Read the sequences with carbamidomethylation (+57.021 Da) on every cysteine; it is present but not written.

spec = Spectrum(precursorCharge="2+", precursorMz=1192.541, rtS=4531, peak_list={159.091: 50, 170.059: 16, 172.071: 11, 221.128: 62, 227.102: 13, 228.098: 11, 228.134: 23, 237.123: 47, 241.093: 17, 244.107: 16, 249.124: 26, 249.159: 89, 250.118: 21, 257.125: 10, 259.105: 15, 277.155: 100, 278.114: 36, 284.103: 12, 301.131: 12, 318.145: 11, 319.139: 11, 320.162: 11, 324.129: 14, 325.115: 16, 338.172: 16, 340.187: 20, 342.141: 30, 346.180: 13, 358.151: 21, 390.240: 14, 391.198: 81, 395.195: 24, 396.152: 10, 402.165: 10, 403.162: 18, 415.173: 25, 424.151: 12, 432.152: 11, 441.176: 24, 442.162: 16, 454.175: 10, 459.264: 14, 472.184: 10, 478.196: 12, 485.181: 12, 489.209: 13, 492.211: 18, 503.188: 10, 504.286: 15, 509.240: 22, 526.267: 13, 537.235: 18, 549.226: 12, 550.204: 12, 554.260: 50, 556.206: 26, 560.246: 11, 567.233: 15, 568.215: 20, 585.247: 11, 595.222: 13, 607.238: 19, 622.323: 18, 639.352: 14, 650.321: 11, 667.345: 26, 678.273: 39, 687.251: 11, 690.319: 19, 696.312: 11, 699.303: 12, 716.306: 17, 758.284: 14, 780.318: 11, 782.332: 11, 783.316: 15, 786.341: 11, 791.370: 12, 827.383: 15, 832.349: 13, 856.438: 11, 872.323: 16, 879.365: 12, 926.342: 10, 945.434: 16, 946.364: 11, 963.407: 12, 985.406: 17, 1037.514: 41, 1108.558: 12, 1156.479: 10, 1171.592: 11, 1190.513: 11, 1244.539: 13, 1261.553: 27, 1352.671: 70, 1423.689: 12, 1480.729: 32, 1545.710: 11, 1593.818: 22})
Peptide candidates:
1) IYINYYDMNAANVGWNGSTFA 0.99
PTMs: none; Formula: C109H150N26O33S; Calculated mass: 2383.0579 Da; Intensity explained: 39%; Bonds covered: 11 of 20; Precursor neutral mass: 2383.067 Da; Residues whose order the peaks leave open: I1-Y2, Y6-D7, M8-N9, A11-V13, W15-S18, F20-A21
Labelled peaks: 237.12 y_2, 338.17 y_3, 782.33 y_7, 277.16 b_2, 390.24 b_3, 504.29 b_4, 667.35 b_5, 945.43 b_7, 1190.51 b_9, 1261.55 b_10, 1545.71 b_13, 320.16 y_3-18, 650.32 b_5-17, 1244.54 b_10-17, 249.16 a_2, 639.35 a_5, 241.09 internal NGS-18, 257.13 internal NAA, 259.11 internal NGS, 358.15 internal GWN, 391.20 internal YIN, 415.17 internal GWNG, 432.15 internal DMNA, 441.18 internal NYY, 442.16 internal YYD, 554.26 internal YINY, 556.21 internal NYYD, 159.09 immonium W

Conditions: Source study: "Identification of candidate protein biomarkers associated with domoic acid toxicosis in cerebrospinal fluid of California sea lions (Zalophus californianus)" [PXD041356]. Species of origin: Zalophus californianus. Sample details: material: cerebrospinal fluid; setting: stranded animals in rehabilitation, collected post-mortem. Protease: trypsin. Analysis was carried out on Orbitrap Fusion Lumos.